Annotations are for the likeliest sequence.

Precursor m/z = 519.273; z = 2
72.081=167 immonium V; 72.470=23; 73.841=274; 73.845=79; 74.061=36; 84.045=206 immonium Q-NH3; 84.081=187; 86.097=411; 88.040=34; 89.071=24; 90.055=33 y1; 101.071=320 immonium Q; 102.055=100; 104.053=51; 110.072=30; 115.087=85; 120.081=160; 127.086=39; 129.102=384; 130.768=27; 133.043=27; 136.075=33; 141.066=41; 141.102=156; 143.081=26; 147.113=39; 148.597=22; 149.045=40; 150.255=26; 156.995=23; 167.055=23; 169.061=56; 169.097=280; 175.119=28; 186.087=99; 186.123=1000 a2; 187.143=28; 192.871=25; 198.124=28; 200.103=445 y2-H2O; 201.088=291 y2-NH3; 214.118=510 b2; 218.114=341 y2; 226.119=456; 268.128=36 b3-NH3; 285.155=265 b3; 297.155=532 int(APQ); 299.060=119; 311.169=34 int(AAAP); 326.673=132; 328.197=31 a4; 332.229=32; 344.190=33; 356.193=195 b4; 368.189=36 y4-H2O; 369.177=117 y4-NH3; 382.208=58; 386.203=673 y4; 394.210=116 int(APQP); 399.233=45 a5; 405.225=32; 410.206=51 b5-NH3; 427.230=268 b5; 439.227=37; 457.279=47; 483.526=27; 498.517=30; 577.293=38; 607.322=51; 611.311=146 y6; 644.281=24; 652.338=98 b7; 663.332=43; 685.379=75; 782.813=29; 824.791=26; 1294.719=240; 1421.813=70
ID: NVAAAPQPAQA
Assignment confidence: firm
Also possible: none
Intensity explained: 57%; Neutral mass: 1036.531 Da; Residues the ladder does not order: N1-V2, P6-Q7, P8-A9

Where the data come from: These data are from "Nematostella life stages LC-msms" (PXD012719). The sample was prepared from Nematostella vectensis. Digestion: trypsin. Measured on Q Exactive. Fragment m/z values are singly charged equivalents where a charge could be assigned, and as recorded otherwise.